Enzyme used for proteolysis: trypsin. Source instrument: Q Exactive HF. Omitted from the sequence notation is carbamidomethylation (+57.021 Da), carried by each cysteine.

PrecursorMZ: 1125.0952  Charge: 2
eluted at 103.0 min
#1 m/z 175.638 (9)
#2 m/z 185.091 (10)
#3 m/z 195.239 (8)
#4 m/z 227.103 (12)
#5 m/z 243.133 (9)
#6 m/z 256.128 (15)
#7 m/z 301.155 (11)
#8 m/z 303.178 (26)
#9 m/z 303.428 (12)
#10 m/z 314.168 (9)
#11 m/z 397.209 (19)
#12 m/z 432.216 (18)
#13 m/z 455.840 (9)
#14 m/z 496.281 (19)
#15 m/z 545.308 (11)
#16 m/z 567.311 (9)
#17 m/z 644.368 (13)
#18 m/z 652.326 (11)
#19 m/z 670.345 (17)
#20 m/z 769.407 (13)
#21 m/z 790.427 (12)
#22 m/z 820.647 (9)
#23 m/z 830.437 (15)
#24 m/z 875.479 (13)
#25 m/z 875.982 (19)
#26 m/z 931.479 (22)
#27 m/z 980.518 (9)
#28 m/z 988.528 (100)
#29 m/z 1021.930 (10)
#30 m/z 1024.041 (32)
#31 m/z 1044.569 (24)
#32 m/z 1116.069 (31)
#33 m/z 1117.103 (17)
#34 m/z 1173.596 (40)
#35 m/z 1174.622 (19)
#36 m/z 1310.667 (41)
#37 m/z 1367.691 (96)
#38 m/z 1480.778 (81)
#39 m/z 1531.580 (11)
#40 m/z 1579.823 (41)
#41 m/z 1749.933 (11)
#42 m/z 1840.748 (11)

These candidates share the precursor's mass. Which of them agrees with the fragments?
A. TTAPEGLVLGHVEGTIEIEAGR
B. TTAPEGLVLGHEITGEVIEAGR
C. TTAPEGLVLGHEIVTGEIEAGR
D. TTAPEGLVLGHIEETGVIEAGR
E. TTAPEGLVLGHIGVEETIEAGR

Choice B (TTAPEGLVLGHEITGEVIEAGR). Series b and y, matched ions: 15 for A, 19 for B, 17 for C, 17 for D and 15 for E.

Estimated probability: 0.99
Peak assignments: 988.528 (y19^2+); 1367.691 (y13); 1480.778 (y14); 1310.667 (y12); 1579.823 (y15); 1173.596 (y11); 1024.041 (y20^2+); 303.178 (y3); 1044.569 (y10); 931.479 (y9); 397.209 (int(PEGL)); 875.982 (y17^2+ iso1); 432.216 (y4); 670.345 (b7); 830.437 (y8); 256.128 (b3-H2O); 769.407 (b8); 875.479 (y17^2+); 644.368 (y6); 790.427 (y15^2+); 227.103 (int(PE)); 545.308 (y5); 652.326 (b7-H2O); 1749.933 (y17); 185.091 (b2-H2O); 243.133 (int(EI))